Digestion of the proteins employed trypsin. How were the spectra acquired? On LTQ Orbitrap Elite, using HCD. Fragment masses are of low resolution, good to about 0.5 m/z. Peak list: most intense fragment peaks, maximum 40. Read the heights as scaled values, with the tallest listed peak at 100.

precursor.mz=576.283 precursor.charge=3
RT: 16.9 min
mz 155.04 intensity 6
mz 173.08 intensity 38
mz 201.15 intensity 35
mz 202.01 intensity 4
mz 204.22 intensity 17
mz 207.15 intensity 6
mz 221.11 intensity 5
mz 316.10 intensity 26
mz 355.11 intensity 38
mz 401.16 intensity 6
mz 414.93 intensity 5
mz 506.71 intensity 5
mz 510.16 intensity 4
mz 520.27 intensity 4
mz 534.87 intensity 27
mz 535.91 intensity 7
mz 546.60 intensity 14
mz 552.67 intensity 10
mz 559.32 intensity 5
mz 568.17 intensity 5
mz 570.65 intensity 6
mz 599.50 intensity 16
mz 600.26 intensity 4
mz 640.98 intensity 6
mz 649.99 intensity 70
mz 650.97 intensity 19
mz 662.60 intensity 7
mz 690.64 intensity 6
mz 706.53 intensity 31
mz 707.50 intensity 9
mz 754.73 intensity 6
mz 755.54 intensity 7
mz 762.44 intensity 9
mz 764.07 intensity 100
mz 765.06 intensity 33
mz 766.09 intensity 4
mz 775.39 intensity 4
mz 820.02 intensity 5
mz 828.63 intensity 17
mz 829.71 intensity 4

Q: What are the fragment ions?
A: 204.22 y2 +GK, 775.39 y7, 534.87 y10++ +GHV, 599.50 y11++ +E, 649.99 y12++ +T, 706.53 y13++ +I, 764.07 y14++ +D, 828.63 y15++ +E, 552.67 y15+++, 201.15 b2 +AE, 316.10 b3 +D, 762.44 b14++, 173.08 a2

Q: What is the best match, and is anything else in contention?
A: AEDITEGHVNRVSDGK
Posterior probability: 0.99
Could also be: none in contention

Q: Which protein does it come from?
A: Major tropism determinant N-terminal domain-containing protein (Ccel_1095, B8HZV4, Ruminiclostridium cellulolyticum), residues 115 to 130.